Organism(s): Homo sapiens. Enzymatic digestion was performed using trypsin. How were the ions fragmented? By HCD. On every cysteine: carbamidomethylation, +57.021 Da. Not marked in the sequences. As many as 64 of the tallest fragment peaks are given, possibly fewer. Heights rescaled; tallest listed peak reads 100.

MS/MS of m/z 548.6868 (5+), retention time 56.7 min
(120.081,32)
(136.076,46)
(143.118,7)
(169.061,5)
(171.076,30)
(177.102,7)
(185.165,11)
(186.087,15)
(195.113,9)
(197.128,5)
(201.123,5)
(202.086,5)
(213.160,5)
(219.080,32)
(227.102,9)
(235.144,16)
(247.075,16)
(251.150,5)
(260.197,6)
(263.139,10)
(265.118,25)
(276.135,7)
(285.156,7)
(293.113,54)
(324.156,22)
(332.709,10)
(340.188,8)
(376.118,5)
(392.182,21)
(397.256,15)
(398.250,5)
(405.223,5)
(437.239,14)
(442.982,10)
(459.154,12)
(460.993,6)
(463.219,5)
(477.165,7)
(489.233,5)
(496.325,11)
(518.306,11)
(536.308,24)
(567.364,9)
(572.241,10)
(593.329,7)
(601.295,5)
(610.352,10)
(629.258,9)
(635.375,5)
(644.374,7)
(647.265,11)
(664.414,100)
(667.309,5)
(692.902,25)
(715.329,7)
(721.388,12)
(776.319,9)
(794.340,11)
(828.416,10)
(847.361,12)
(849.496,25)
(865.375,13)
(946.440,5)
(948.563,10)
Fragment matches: 260.197 y2 +LK, 397.256 y3 +H, 496.325 y4 +V, 567.364 y5 +A, 664.414 y6 +P, 332.709 y6^2, 849.496 y8 +GQ, 948.563 y9 +V, 644.374 y12^2 +PEL, 692.902 y13^2 +P, 247.075 b2 +DM, 376.118 b3 +E, 477.165 b4 +T, 647.265 b6 +IG, 794.340 b7 +F, 865.375 b8 +A, 635.375 y12-H2O^2, 459.154 b4-H2O, 572.241 b5-H2O, 629.258 b6-H2O, 847.361 b8-H2O, 946.440 b9-H2O, 219.080 a2, 185.165 LV-CO internal, 186.087 GQ internal, 195.113 PP internal, 197.128 VP internal, 213.160 LV internal, 227.102 PE internal, 235.144 VY-CO internal, 251.150 HL internal, 263.139 VY internal, 265.118 YE-CO internal, 276.135 GFA internal, 285.156 VGQ internal, 293.113 YE internal, 324.156 PPE internal, 340.188 PEL internal, 392.182 VYE internal, 405.223 PAVH internal, 437.239 PPEL internal, 463.219 AVYE internal, 489.233 YEVP internal, 518.306 PAVHL internal, 536.308 PPELV internal, 593.329 PPELVG internal, 120.081 imm(F), 136.076 imm(Y)
ID: DMETIGFAVYEVPPELVGQPAVHLK
Confidence: 0.99
PTMs: none; Formula: C126H195N29O37S; Theoretical neutral mass: 2738.3989 Da; Matched intensity: 84%; Backbone bonds with an ion: 15 of 24; Protein: Calpain-1 catalytic subunit (CAPN1, P07384); Organism: Homo sapiens; Neutral mass: 2738.398 Da